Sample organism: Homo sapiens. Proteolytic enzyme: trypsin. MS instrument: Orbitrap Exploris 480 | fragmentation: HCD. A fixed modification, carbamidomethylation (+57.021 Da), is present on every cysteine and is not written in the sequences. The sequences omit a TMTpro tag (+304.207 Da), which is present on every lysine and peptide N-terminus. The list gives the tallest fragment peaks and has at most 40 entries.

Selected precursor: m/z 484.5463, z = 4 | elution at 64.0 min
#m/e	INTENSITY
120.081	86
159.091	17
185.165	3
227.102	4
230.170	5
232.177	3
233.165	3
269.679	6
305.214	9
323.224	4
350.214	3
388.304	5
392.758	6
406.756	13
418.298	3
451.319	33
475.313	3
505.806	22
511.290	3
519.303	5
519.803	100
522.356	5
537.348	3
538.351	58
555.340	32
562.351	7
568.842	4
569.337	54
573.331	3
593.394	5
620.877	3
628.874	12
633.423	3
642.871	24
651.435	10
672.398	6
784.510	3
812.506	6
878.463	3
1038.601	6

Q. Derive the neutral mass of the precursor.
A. The expression (m/z − 1.00728) × 4 evaluates to 1934.156 Da.

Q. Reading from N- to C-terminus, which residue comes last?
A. Lysine, written K.

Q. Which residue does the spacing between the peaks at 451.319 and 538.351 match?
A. Difference 87.032, in line with serine (S) (residue mass 87.032).

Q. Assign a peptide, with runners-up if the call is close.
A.
* RTHLPEVFLSK	0.99

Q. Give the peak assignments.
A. immonium F 120.081 | internal-PE 227.102 | y(2)^2+ 269.679 | whole tag 305.214 | b(3)^2+ 350.214 | b(4)^2+ 406.756 | y(1) 451.319 | b(6)-17^2+ 511.290 | b(6)^2+ 519.803 | y(2) 538.351 | b(7)^2+ 569.337 | y(3)-18 633.423 | b(8)^2+ 642.871 | y(3) 651.435 | a(4) 784.510 | b(4) 812.506 | b(6) 1038.601